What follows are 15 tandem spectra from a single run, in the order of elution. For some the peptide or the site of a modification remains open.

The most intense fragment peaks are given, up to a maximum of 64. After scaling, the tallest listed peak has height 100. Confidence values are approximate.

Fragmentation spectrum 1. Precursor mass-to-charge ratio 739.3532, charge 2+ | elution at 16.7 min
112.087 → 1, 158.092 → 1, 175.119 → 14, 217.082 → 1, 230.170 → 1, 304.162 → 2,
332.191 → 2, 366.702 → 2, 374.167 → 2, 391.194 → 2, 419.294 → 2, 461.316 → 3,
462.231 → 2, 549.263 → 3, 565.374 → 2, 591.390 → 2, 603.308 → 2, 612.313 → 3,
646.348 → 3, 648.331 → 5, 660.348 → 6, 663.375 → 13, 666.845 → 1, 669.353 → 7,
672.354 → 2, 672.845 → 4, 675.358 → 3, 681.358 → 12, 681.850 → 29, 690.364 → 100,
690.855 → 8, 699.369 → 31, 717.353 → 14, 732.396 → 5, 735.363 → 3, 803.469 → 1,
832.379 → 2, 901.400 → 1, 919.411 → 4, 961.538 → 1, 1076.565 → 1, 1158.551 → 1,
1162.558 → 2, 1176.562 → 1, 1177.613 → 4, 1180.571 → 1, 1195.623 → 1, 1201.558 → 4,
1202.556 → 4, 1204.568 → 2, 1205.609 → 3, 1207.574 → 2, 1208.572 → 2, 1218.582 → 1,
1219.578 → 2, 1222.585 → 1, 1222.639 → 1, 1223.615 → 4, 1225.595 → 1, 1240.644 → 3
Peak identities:
y1+: 175.119
y2+: 304.162
y3+: 391.194
y4+: 462.231
y5+: 549.263
y6+: 648.331
b1+: 461.316
b3+: 663.375
y1-NH3+: 158.092
y3-NH3+: 374.167
y7-H3PO4+: 717.353
y8-H3PO4+: 832.379
y9-H3PO4+: 919.411
b3-NH3+: 646.348
b4-H3PO4+: 732.396
b8-H3PO4+: 1076.565
b9-H3PO4+: 1205.609
b9-H3PO4++: 603.308
precursor-H3PO4++: 690.364
int(SE): 217.082
immonium R-NH3: 112.087
Interpretation: (tmtpro)-RSDS(ph)VSASER
Estimated probability: 99%

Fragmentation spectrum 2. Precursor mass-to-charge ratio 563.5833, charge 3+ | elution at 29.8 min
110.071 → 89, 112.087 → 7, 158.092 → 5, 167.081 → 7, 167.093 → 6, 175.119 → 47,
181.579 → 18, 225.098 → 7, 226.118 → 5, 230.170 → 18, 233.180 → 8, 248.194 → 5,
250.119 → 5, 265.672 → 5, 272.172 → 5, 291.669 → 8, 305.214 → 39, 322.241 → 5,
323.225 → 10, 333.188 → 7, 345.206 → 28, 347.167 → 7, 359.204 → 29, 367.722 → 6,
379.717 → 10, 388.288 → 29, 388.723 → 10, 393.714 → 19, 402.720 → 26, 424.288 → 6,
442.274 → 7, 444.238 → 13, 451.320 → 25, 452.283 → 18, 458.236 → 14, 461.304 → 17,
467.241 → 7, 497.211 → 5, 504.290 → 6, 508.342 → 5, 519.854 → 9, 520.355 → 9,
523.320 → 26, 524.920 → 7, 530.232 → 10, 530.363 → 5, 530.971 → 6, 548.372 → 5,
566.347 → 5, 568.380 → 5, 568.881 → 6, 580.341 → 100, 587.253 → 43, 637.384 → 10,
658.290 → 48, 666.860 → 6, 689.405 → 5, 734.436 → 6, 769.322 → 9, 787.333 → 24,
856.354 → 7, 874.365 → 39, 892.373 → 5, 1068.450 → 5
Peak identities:
y1+: 175.119
y3+: 347.167
b1+: 452.283
b2+: 523.320
b3+: 580.341
b4++: 359.204
b5++: 402.720
b6++: 467.241
y1-NH3+: 158.092
y6-H3PO4+: 530.232
y7-H3PO4+: 587.253
y8-H3PO4+: 658.290
y9-H3PO4+: 787.333
y10-H3PO4+: 874.365
y12-H3PO4+: 1068.450
b5-H2O++: 393.714
b6-H2O++: 458.236
a1+: 424.288
int(HS): 225.098
immonium H: 110.071
immonium R-NH3: 112.087
tag ion: 305.214
Interpretation: (tmtpro)-FAGHSEAGGGS(ph)GDR
Estimated probability: 99%

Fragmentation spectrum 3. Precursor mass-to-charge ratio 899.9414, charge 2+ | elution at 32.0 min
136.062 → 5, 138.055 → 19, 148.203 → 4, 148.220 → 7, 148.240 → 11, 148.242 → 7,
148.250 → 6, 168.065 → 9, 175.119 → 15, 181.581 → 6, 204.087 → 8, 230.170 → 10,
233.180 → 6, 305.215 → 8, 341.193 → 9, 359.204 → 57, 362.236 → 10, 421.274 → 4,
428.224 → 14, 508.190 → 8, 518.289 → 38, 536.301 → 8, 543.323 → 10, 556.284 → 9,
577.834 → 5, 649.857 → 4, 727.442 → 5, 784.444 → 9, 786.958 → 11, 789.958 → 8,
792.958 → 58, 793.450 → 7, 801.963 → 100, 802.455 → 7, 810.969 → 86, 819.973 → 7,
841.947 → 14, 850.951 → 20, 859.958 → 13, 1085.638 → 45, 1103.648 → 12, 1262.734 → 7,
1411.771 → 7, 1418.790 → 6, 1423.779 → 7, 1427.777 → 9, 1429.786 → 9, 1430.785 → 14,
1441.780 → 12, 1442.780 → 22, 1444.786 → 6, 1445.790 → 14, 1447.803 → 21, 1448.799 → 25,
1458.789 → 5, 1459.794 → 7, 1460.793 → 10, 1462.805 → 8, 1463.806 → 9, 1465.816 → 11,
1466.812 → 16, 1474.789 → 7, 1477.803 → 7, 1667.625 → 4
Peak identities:
y1+: 175.119
y3+: 359.204
b1+: 362.236
y3-H2O+: 341.193
y4-H3PO4+: 428.224
y4-H2O+: 508.190
y5-H3PO4+: 556.284
y7-H3PO4+: 1085.638
y7-H3PO4++: 543.323
b3-H3PO4+: 518.289
a2+: 421.274
precursor-H3PO4++: 850.951
tag ion: 305.215
Interpretation: (tmtpro)-GSS(ph)PK(tmtpro)QS(ph)PSR
Estimated probability: 85%
Alternative assignments: (tmtpro)-GSS(ph)PK(tmtpro)QSPS(ph)R (10%)

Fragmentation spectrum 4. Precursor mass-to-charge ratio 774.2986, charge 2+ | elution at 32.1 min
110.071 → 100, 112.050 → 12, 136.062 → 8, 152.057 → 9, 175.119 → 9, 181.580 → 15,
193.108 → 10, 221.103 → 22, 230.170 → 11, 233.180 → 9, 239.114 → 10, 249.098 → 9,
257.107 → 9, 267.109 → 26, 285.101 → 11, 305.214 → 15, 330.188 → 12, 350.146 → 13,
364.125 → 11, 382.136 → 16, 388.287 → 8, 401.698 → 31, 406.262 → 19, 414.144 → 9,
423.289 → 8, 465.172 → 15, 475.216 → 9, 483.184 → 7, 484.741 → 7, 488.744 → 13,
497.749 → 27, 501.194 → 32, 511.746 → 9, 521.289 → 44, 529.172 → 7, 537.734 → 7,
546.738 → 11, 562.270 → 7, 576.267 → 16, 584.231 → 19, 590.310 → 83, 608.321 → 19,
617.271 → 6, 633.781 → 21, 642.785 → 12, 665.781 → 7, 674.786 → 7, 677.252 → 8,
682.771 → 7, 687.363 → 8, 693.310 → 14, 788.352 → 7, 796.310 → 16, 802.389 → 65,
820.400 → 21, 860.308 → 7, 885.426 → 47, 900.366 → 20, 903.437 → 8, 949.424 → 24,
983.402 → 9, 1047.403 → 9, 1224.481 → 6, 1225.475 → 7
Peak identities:
y4+: 501.194
y6++: 382.136
y7+: 860.308
b1+: 406.262
b2+: 521.289
b5+: 900.366
b6+: 1047.403
y4-H2O+: 483.184
y5-CH4SO+: 584.231
y7-CH4SO+: 796.310
y8-H3PO4++: 465.172
b3-H3PO4+: 590.310
b4-H3PO4+: 687.363
b5-H3PO4+: 802.389
b6-H3PO4+: 949.424
b6-CH4SO+: 983.402
b9-H3PO4++: 665.781
int(HE-CO): 239.114
int(HE-H2O): 249.098
int(M(ox)H-CO): 257.107
int(HE): 267.109
int(M(ox)H): 285.101
int(M(ox)HE): 414.144
int(DM(ox)HE): 529.172
immonium H: 110.071
tag ion: 305.214
Interpretation: (tmtpro)-TDS(ph)PDM(ox)HEDT
Estimated probability: 99%

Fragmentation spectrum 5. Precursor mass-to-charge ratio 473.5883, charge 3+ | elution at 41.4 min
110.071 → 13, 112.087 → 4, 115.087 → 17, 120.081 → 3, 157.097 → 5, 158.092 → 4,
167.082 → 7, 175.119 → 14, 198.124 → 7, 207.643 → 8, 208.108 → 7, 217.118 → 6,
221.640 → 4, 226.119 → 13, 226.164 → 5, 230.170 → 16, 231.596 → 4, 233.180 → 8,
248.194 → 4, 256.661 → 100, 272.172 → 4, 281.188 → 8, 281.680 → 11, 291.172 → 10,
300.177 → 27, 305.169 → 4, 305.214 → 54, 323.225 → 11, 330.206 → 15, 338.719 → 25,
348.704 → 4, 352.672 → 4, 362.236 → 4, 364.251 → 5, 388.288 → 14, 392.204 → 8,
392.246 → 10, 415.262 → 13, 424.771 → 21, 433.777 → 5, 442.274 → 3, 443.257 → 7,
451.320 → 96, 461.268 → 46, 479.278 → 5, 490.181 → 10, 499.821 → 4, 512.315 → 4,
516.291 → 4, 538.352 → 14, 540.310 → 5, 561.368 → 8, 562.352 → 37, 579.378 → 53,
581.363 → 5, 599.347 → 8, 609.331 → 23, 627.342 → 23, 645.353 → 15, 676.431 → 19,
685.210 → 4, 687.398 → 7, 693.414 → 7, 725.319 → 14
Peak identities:
y1+: 451.320
y1++: 226.164
y2+: 579.378
y3+: 676.431
y3++: 338.719
b1+: 392.246
y2-H2O+: 561.368
y2-NH3+: 562.352
y2-NH3++: 281.680
y3-NH3++: 330.206
b2-H3PO4+: 461.268
b4-H3PO4+: 645.353
b4-H2O+: 725.319
a1+: 364.251
tag ion: 305.214
Interpretation: (tmtpro)-SS(ph)PSPQK(tmtpro)
Estimated probability: 80%
Alternative assignments: (tmtpro)-SSPS(ph)PQK(tmtpro) (20%)

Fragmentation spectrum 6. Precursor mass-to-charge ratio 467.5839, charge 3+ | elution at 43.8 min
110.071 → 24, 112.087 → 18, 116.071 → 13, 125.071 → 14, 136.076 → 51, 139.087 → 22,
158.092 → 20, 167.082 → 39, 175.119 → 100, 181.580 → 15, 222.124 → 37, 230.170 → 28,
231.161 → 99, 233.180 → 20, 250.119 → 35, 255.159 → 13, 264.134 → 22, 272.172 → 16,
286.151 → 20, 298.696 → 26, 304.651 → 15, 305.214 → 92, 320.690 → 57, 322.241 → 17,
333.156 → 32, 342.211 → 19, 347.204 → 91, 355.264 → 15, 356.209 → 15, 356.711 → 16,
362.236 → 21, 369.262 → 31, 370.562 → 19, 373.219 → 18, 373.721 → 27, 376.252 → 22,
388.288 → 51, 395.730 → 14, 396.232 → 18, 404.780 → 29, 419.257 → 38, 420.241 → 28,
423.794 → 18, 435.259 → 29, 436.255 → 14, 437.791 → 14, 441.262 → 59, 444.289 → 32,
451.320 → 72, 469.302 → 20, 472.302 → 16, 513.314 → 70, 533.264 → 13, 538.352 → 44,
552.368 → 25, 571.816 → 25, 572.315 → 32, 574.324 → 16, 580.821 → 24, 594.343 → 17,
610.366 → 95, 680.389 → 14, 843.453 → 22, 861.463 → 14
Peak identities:
y1+: 175.119
y4+: 513.314
y5+: 610.366
b1++: 231.161
y1-NH3+: 158.092
y2-NH3+: 286.151
b3-H3PO4++: 347.204
b4-H3PO4++: 395.730
int(PPIQ): 436.255
immonium R-NH3: 112.087
immonium Y: 136.076
tag ion: 305.214
Interpretation: (tmtpro)-RYS(ph)PPIQR
Estimated probability: 99%

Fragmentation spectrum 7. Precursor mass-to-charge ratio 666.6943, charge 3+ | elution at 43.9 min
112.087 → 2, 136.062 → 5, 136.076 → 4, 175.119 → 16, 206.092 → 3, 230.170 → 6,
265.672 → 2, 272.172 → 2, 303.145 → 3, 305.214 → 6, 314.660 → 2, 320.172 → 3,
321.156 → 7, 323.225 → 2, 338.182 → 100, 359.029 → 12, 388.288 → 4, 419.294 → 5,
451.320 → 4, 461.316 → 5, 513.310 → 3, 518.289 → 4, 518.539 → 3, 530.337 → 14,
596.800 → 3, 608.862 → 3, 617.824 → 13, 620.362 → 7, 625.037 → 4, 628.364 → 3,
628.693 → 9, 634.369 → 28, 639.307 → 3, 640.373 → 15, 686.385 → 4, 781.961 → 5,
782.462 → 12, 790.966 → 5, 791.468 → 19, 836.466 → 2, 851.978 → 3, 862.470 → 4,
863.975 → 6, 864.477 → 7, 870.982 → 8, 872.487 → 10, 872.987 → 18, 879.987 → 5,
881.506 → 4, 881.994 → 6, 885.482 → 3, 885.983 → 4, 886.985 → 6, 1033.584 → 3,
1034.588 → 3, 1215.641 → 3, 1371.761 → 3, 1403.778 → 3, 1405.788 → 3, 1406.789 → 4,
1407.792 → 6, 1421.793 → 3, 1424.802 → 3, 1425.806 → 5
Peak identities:
y1+: 175.119
y2+: 338.182
b1+: 461.316
b2++: 314.660
y2-H2O+: 320.172
y2-NH3+: 321.156
y8-H2O++: 628.364
b2-H3PO4+: 530.337
b2-H3PO4++: 265.672
b9-H3PO4++: 781.961
immonium R-NH3: 112.087
immonium Y: 136.076
tag ion: 305.214
Interpretation: (tmtpro)-RS(ph)PTK(tmtpro)SSLDYR
Estimated probability: 90%

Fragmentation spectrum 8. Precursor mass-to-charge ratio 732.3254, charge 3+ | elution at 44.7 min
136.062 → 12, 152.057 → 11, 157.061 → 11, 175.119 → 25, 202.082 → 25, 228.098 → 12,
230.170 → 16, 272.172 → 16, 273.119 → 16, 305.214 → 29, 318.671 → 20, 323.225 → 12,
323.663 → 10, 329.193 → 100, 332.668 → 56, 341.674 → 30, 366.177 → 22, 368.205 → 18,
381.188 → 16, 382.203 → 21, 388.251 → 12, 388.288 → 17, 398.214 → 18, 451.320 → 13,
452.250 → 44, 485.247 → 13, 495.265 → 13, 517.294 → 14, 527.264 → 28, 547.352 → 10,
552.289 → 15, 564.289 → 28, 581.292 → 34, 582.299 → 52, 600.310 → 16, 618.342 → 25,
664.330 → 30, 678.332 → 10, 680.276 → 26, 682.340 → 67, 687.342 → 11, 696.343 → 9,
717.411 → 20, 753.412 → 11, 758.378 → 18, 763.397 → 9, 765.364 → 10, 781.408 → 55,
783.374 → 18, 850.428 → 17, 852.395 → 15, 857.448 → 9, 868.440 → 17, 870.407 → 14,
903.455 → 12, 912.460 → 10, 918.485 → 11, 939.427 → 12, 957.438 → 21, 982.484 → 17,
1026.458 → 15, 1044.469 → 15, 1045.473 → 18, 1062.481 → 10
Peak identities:
y1+: 175.119
y3+: 329.193
y6+: 680.276
b1+: 452.250
b2+: 581.292
b3+: 682.340
b4+: 781.408
b5+: 868.440
b6+: 982.484
y4-H3PO4+: 398.214
y5-H3PO4+: 485.247
y6-H3PO4+: 582.299
y7-H3PO4+: 696.343
y8-H3PO4+: 783.374
y9-H3PO4+: 870.407
y10-H3PO4+: 957.438
y11-H3PO4+: 1044.469
b2-CH4SO+: 517.294
b3-CH4SO+: 618.342
b3-H2O+: 664.330
b4-CH4SO+: 717.411
b4-H2O+: 763.397
b5-H2O+: 850.428
b6-CH4SO+: 918.485
a4+: 753.412
int(SN): 202.082
int(SNA): 273.119
tag ion: 305.214
y11-H3PO4+ 13C: 1045.473
Interpretation: (tmtpro)-M(ox)ETVSNASSSSNPSS(ph)PGR
Estimated probability: 98%

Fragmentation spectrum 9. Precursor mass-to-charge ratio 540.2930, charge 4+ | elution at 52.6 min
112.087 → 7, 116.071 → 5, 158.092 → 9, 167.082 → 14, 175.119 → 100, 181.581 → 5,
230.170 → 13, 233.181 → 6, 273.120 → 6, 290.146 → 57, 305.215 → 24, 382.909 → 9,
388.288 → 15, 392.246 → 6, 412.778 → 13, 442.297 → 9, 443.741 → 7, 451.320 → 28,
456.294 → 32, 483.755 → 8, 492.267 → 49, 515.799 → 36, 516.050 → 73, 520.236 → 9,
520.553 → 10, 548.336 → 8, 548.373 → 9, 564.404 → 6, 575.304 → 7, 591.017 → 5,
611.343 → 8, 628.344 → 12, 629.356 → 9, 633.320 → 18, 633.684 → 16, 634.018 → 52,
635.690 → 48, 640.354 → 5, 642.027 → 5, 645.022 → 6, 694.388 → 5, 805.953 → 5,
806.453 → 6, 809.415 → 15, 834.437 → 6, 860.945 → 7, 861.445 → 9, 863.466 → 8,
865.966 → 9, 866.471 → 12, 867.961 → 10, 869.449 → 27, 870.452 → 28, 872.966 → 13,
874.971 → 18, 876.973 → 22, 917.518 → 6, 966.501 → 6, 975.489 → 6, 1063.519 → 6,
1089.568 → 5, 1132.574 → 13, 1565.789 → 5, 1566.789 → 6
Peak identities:
y1+: 175.119
y2+: 290.146
y4+: 520.236
y5+: 633.320
y7++: 443.741
y8++: 492.267
b1+: 392.246
b2++: 412.778
b3++: 456.294
y1-NH3+: 158.092
y2-NH3+: 273.120
y7-NH3+: 869.449
y8-NH3+: 966.501
y8-NH3++: 483.755
y10-H3PO4++: 575.304
precursor-H3PO4++++: 515.799
int(PPRLTE): 694.388
immonium R-NH3: 112.087
tag ion: 305.215
precursor-H3PO4++++ 13C: 516.050
y7-NH3+ 13C: 870.452
Interpretation: (tmtpro)-SK(tmtpro)SPS(ph)PPRLTEDR
Estimated probability: 98%

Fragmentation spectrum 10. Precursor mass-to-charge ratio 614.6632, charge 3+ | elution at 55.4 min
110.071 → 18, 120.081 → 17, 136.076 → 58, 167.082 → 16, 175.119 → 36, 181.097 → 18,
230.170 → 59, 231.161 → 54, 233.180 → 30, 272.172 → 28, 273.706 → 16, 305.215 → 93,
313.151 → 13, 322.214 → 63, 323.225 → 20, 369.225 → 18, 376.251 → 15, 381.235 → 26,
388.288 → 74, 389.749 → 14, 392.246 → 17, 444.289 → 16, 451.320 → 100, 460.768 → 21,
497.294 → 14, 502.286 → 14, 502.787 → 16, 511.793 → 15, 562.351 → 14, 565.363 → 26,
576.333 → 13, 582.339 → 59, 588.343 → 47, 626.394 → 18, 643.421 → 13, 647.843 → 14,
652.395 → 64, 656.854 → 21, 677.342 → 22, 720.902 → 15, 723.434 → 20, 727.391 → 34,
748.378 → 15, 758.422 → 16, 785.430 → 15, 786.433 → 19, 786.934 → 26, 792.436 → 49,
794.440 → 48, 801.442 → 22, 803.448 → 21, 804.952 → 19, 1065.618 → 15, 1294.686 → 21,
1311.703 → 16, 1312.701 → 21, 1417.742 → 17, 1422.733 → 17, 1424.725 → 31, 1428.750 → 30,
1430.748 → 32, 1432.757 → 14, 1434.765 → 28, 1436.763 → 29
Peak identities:
y1+: 451.320
y2+: 565.363
y3+: 652.395
y4+: 723.434
b1++: 231.161
b3-H3PO4+: 643.421
b3-H3PO4++: 322.214
b5-H3PO4++: 460.768
immonium Y: 136.076
tag ion: 305.215
Interpretation: (tmtpro)-RLS(ph)YNTASNK(tmtpro)
Estimated probability: 98%

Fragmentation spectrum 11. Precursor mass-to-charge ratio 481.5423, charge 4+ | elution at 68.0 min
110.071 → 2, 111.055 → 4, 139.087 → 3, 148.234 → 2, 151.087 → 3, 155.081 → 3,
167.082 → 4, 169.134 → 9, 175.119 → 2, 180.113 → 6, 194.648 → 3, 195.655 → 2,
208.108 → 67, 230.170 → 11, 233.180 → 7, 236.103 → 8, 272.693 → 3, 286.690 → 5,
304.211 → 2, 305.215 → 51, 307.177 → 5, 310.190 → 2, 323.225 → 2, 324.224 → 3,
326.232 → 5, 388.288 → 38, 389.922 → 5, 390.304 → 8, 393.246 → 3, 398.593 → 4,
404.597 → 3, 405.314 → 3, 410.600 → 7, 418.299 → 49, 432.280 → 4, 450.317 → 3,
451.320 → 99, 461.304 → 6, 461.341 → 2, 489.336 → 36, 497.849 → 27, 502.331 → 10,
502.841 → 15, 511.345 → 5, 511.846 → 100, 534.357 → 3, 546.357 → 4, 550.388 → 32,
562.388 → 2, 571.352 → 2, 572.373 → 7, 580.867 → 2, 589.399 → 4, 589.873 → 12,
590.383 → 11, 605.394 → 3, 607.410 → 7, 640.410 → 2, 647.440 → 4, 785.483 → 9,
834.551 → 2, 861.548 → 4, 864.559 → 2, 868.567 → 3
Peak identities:
y1+: 451.320
y2+: 550.388
y3+: 647.440
y3++: 324.224
b1+: 418.299
b2+: 489.336
b3+: 590.383
b4++: 511.846
b3-H2O+: 572.373
b4-H2O++: 502.841
b5-H3PO4++: 546.357
b6-H3PO4++: 589.873
a1+: 390.304
a2+: 461.341
a3+: 562.388
int(TK(tmtpro)): 534.357
int(ATK(tmtpro)): 605.394
tag ion: 305.215
Interpretation: (tmtpro)-LATK(tmtpro)S(ph)SPVK(tmtpro)
Estimated probability: 55%
Alternative assignments: (tmtpro)-LATK(tmtpro)SS(ph)PVK(tmtpro) (30%); (tmtpro)-LAT(ph)K(tmtpro)SSPVK(tmtpro) (15%)

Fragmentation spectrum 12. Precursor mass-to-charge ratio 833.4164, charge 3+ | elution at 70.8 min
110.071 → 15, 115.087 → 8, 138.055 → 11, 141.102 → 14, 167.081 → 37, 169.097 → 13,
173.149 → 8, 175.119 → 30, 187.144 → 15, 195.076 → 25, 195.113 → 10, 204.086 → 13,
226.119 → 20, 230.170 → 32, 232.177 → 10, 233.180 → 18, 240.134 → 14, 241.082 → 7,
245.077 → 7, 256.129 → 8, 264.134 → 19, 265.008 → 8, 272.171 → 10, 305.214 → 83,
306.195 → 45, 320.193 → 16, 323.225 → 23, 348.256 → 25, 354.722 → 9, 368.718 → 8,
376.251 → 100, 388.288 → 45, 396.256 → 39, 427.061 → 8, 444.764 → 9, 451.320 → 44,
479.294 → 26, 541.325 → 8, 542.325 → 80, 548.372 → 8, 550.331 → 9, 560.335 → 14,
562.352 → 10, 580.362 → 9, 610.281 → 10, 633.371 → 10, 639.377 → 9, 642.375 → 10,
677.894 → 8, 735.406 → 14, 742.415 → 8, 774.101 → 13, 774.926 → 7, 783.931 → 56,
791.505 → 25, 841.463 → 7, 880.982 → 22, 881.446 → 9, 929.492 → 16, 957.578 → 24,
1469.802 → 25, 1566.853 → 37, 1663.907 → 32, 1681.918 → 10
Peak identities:
y1+: 175.119
y4+: 791.505
y4++: 396.256
y14++: 881.446
b1+: 376.251
y6-H3PO4+: 957.578
y6-H3PO4++: 479.294
y8-H3PO4++: 550.331
y12-H3PO4+: 1469.802
y12-H3PO4++: 735.406
y13-H3PO4+: 1566.853
y13-H3PO4++: 783.931
y14-H3PO4+: 1663.907
y15-H3PO4++: 880.982
b3-H3PO4+: 542.325
b4-H3PO4+: 639.377
a1+: 348.256
int(AP-CO): 141.102
int(AP): 169.097
int(PP): 195.113
int(AAP): 240.134
tag ion: 305.214
Interpretation: (tmtpro)-APS(ph)PPPPGSEAAPS(ph)PSK(tmtpro)R
Estimated probability: 99%

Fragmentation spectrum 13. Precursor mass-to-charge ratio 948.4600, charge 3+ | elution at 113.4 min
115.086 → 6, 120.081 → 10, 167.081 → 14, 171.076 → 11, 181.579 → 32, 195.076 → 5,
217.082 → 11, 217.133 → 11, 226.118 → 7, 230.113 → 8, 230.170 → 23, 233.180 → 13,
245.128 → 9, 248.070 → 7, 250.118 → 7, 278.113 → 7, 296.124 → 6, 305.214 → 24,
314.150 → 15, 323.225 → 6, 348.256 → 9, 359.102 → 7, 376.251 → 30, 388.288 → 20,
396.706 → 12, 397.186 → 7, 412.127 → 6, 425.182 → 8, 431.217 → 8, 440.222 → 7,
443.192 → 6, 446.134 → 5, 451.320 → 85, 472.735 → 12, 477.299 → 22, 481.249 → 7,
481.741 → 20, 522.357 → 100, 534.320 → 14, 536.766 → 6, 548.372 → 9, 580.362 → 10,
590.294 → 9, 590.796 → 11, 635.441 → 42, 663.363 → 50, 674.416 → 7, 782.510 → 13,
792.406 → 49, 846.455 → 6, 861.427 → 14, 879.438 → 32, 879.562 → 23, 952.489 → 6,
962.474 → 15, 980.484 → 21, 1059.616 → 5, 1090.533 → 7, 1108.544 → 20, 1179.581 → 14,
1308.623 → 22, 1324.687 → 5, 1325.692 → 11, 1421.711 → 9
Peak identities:
y1+: 451.320
y2+: 522.357
y3+: 635.441
y4+: 782.510
y5+: 879.562
b1+: 376.251
b2+: 477.299
b3+: 534.320
b4+: 663.363
b5+: 792.406
b6+: 879.438
b7+: 980.484
b8+: 1108.544
b9+: 1179.581
b10+: 1308.623
b11+: 1421.711
y9-H3PO4+: 1324.687
b6-H2O+: 861.427
b7-H2O+: 962.474
b8-H2O+: 1090.533
a1+: 348.256
a7+: 952.489
int(ES): 217.082
int(PF-CO): 217.133
int(TQ): 230.113
int(PF): 245.128
int(SC(cam)): 248.070
int(S(ph)PF): 412.127
immonium F: 120.081
tag ion: 305.214
Interpretation: (tmtpro)-ATGEESTQAEISC(cam)ES(ph)PFLAK(tmtpro)
Estimated probability: 90%
Alternative assignments: (tmtpro)-ATGEESTQAEIS(ph)C(cam)ESPFLAK(tmtpro) (5%)

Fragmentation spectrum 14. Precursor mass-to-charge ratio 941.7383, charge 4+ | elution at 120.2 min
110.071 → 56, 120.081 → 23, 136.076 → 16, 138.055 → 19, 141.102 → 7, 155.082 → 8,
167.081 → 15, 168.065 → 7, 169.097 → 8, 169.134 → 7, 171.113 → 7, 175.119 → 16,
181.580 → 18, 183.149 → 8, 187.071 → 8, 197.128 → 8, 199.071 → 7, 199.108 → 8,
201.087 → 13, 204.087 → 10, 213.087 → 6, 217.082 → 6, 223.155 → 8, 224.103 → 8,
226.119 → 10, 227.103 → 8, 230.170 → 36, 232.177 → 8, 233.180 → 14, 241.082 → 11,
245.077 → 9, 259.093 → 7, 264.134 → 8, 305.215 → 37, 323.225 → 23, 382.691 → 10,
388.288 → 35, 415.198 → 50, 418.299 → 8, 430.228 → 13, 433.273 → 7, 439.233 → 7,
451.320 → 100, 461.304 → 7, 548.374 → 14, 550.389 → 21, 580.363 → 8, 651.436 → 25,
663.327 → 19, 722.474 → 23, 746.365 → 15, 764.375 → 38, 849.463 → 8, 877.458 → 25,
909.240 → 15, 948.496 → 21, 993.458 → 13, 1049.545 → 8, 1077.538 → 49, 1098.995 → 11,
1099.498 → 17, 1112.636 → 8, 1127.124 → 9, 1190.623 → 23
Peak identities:
y1+: 451.320
y2+: 550.389
y3+: 651.436
y4+: 722.474
y16++: 1127.124
b1+: 433.273
b3+: 663.327
b4+: 764.375
b5+: 877.458
b6+: 948.496
b7+: 1077.538
b8+: 1190.623
b4-H2O+: 746.365
a5+: 849.463
a7+: 1049.545
tag ion: 305.215
Interpretation: (tmtpro)-QDDTLAELPGS(ph)PPEK(tmtpro)C(cam)DSLGSGVATVK(tmtpro)
Estimated probability: 80%
Alternative assignments: other (20%)

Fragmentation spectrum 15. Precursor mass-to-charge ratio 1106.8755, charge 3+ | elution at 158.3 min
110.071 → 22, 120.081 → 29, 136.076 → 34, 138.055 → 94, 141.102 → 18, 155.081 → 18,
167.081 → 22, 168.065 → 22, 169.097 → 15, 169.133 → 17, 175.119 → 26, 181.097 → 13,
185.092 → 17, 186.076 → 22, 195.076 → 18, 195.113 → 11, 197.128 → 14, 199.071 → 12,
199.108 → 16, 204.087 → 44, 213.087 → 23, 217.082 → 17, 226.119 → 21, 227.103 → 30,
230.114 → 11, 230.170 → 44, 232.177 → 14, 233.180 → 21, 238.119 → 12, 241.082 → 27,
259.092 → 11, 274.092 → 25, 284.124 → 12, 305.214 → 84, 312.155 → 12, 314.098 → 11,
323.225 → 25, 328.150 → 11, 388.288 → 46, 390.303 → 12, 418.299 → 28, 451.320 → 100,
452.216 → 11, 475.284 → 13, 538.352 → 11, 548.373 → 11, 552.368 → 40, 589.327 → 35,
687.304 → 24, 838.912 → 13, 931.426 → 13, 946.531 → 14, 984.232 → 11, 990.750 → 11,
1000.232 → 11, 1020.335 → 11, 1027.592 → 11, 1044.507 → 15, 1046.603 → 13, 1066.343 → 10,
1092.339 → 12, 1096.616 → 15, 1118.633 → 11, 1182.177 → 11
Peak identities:
y1+: 451.320
y2+: 552.368
y7+: 1096.616
b3+: 687.304
b5+: 931.426
b6+: 1044.507
b2-H3PO4+: 475.284
b3-H3PO4+: 589.327
b6-H3PO4+: 946.531
immonium F: 120.081
immonium Y: 136.076
tag ion: 305.214
Interpretation: (tmtpro)-TS(ph)NPFLVAAQDSETDYVTTDNLTK(tmtpro)
Estimated probability: 65%
Alternative assignments: (tmtpro)-T(ph)SNPFLVAAQDSETDYVTTDNLTK(tmtpro) (25%)

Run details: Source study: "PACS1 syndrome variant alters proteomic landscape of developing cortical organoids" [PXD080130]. Taxonomy: Homo sapiens. Sample details: material: cortical organoids. The peptides result from digestion with trypsin. The measurements used Orbitrap Fusion Lumos as the mass spectrometer and HCD for fragmentation.